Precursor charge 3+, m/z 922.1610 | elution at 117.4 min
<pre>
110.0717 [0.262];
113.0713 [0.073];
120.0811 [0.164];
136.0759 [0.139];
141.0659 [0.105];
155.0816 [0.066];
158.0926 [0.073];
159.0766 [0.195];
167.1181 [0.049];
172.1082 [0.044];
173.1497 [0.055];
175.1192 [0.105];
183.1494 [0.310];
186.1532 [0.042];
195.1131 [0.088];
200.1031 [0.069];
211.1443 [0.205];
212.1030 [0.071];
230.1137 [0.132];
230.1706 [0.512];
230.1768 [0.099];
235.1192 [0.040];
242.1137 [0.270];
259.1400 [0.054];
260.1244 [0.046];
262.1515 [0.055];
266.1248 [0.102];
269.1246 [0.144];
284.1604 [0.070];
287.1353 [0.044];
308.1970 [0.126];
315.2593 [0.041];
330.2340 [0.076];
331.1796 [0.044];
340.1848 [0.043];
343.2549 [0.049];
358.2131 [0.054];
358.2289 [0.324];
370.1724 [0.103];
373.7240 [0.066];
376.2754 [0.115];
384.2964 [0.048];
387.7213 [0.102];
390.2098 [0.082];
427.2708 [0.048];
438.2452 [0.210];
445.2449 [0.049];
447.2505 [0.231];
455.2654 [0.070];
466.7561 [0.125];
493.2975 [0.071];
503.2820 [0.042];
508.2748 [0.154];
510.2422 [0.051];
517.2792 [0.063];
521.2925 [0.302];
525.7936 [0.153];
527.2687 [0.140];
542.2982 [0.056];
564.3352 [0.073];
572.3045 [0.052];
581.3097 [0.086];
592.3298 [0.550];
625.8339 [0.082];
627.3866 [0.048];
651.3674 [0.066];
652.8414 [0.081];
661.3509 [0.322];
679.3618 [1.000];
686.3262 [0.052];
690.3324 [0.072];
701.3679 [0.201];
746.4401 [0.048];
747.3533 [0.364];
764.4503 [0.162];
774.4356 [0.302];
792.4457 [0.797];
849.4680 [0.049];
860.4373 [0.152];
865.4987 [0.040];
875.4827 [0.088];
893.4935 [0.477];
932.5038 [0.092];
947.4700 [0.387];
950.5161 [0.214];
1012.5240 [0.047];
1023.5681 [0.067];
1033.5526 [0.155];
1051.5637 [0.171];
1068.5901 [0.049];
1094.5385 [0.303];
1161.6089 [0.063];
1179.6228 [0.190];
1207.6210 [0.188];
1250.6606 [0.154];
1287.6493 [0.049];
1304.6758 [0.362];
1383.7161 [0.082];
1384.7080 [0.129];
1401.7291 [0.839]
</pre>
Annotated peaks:
* 110.07 = immonium H
* 120.08 = immonium F
* 136.08 = immonium Y
* 141.07 = int AS-H2O
* 158.09 = y1-NH3
* 159.08 = int AS
* 167.12 = int PP-CO
* 172.11 = int QA-CO
* 175.12 = y1
* 183.15 = int LP-CO
* 195.11 = int PP
* 200.10 = int QA
* 211.14 = int LP
* 212.10 = int TQ-H2O
* 230.11 = int TQ
* 230.17 = whole tag
* 242.11 = int TGT-H2O
* 260.12 = int TGT
* 262.15 = y2
* 266.12 = int HQ
* 269.12 = int GTQ-H2O
* 287.14 = int GTQ
* 308.20 = int LPP
* 330.23 = a1
* 358.21 = int PLF
* 358.23 = b1
* 390.21 = y3
* 445.24 = int PLFS
* 455.27 = int PPLF
* 493.30 = a2
* 503.28 = b2-H2O
* 510.24 = y4-NH3
* 521.29 = b2
* 527.27 = y4
* 542.30 = int PPLFS
* 564.34 = a3
* 592.33 = b3
* 651.37 = a4
* 652.84 = y11++
* 661.35 = b4-H2O
* 679.36 = b4
* 690.33 = y5
* 701.37 = y12++
* 747.35 = y6
* 764.45 = a5
* 774.44 = b5-H2O
* 792.45 = b5
* 860.44 = y7
* 865.50 = a6
* 875.48 = b6-H2O
* 893.49 = b6
* 932.50 = b7-H2O
* 947.47 = y8
* 950.52 = b7
* 1023.57 = a8
* 1033.55 = b8-H2O
* 1051.56 = b8
* 1094.54 = y9
* 1161.61 = b9-H2O
* 1179.62 = b9
* 1207.62 = y10
* 1250.66 = b10
* 1287.65 = y11-NH3
* 1304.68 = y11
* 1383.72 = y12-H2O
* 1384.71 = y12-NH3
* 1401.73 = y12
Possible sequences:
#1 [TMT6plex]-QYASLTGTQALPPLFSLGYHQSR (confidence 0.99)
Modifications: a TMT 6/10/11-plex tag on the N-terminus
Calculated monoisotopic mass: 2763.4547 Da
Precursor error: +2.3 ppm
Intensity explained: 83%
Bonds covered: 22 of 22
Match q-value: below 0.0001
Residues whose order the peaks leave open: none

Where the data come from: Derived from Homo sapiens. The proteins had been digested by trypsin. Fragmentation by HCD; spectra measured on Q Exactive HF.